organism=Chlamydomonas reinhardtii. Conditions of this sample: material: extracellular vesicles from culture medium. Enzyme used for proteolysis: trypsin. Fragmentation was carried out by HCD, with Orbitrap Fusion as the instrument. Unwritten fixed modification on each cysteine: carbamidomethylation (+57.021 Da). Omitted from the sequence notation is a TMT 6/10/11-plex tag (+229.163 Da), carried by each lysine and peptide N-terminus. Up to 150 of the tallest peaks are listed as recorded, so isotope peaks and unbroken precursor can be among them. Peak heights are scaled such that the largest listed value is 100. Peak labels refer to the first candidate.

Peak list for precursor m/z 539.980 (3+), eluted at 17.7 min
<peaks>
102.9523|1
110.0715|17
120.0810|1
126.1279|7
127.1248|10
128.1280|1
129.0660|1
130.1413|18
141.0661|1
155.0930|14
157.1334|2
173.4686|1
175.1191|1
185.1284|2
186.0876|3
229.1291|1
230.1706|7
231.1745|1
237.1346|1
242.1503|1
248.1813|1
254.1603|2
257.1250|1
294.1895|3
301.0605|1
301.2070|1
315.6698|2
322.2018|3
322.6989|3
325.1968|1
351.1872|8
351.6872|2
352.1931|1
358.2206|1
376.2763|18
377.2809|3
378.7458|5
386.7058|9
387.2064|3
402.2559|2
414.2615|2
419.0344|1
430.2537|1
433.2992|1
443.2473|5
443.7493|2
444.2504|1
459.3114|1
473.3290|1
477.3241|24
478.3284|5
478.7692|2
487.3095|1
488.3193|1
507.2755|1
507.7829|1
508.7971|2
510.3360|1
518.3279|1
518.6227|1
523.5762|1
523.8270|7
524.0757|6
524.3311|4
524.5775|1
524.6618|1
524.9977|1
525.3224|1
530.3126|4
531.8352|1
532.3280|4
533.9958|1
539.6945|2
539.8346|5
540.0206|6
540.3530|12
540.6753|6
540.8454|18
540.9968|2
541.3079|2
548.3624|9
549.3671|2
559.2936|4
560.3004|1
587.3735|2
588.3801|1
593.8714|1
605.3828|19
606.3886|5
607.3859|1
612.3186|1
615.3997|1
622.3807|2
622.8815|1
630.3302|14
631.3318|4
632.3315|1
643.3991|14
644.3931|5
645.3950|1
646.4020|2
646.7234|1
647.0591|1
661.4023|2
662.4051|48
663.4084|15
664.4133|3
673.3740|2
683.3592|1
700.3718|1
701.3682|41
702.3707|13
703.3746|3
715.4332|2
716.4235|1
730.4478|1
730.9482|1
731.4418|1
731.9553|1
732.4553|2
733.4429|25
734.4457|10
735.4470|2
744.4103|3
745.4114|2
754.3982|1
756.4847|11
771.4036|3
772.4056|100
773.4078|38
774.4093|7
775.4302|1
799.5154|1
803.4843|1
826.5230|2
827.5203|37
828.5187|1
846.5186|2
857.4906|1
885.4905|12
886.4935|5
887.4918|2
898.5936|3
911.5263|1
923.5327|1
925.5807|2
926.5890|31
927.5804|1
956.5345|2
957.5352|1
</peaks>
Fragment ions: reporter ion (126.13), reporter ion (127.12), reporter ion (128.13), int. AG (129.07), reporter ion (130.14), int. AI-CO (157.13), int. AI (185.13), int. AGG (186.09), whole tag (230.17), whole tag+i (231.17), int. IAG (242.15), int. AGGA (257.13), y4-H2O(2+) (294.19), b1 (301.21), y5-H2O(2+) (322.70), y6-H2O(2+) (358.22), y1 (376.28), y1+i (377.28), a2 (402.26), b2 (430.25), y2-H2O (459.31), y2 (477.32), y2+i (478.33), y3 (548.36), y3+i (549.37), b3 (559.29), b3+i (560.30), y4-H2O (587.37), y4-H2O+i (588.38), y4 (605.38), y4+i (606.39), b4-H2O (612.32), b4 (630.33), b4+i (631.33), b4+2i (632.33), y5-H2O (644.39), y5-H2O+i (645.40), y5 (662.41), y5+i (663.41), y5+2i (664.41), a5 (673.37), b5-H2O (683.36), b5 (701.37), b5+i (702.37), b5+2i (703.37), y6-H2O (715.43), y6 (733.44), y6+i (734.45), y6+2i (735.45), a6 (744.41), a6+i (745.41), b6-H2O (754.40), b6 (772.41), b6+i (773.41), b6+2i (774.41), y7 (846.52), a7 (857.49), b7 (885.49), b7+i (886.49), b7+2i (887.49), b8 (956.53), b8+i (957.54)
Suggested sequence: AEEAAAIAGGATK (confidence 99%)
PTMs: only the fixed ones | Molecular formula: C64[13C]8H122N16[15N]2O23 | Intensity explained: 63% | Backbone bonds with an ion: 12 of 12 | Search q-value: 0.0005 | Order taken from the database: none